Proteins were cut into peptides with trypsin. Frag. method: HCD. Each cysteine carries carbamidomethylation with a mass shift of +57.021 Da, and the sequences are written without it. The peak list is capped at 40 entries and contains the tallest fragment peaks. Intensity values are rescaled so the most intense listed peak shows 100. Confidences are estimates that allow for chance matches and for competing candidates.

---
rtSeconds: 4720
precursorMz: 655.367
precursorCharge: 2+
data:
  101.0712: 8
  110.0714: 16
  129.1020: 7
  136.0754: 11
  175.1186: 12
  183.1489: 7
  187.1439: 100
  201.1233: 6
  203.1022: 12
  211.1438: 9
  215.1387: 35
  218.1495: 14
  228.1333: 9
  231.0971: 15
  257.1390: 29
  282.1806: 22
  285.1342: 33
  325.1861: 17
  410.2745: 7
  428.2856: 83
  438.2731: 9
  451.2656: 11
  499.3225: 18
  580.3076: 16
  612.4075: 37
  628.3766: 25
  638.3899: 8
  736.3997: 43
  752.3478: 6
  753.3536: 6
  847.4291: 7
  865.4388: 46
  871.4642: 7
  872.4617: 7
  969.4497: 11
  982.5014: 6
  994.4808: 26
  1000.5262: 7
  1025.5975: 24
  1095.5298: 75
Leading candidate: unknown